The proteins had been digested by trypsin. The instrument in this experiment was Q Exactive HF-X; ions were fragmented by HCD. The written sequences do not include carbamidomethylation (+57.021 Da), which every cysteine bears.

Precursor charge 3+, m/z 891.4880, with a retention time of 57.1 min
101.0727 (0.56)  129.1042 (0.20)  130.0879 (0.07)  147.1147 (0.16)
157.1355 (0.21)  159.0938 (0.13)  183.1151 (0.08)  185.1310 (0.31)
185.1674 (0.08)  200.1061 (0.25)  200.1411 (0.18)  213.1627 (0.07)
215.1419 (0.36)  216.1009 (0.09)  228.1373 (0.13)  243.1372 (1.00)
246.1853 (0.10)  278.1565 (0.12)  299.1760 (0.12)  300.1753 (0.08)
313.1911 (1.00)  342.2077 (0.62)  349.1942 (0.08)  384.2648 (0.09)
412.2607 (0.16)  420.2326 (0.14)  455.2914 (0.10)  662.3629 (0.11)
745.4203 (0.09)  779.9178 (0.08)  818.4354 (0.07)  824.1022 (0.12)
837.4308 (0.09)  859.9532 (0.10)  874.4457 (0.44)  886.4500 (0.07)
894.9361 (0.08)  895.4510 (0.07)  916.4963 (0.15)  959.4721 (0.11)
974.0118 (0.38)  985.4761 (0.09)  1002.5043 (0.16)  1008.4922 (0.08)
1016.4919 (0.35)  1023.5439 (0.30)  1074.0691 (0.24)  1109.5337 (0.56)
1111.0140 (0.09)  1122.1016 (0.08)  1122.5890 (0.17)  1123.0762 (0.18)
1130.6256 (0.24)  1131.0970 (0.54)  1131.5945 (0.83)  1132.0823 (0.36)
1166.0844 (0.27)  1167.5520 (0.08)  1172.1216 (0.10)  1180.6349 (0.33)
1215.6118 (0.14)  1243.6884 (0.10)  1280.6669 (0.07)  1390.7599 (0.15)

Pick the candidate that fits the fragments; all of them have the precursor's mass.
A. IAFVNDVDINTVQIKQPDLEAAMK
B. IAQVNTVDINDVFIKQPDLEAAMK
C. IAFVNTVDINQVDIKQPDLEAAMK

Answer: B (IAQVNTVDINDVFIKQPDLEAAMK). In terms of matched b and y ions, the counts are 9 for A, 20 for B and 10 for C.

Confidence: 90%
Assigned peaks: 101.0727 (imm. Q) | 129.1042 (y1-H2O) | 130.0879 (y1-NH3) | 147.1147 (y1) | 157.1355 (a2) | 185.1310 (b2) | 278.1565 (y2) | 299.1760 (internal AQV) | 313.1911 (b3) | 349.1942 (y3) | 384.2648 (a4) | 412.2607 (b4) | 420.2326 (y4) | 662.3629 (y6) | 745.4203 (y13^2) | 859.9532 (y15^2) | 874.4457 (y8) | 916.4963 (y16^2) | 974.0118 (y17^2) | 985.4761 (y9-NH3) | 1002.5043 (y9) | 1023.5439 (y18^2) | 1074.0691 (y19^2) | 1122.5890 (y20-NH3^2) | 1131.0970 (y20^2) | 1131.5945 (y20^2 M+1) | 1172.1216 (y21-NH3^2) | 1180.6349 (y21^2) | 1243.6884 (y11) | 1390.7599 (y12)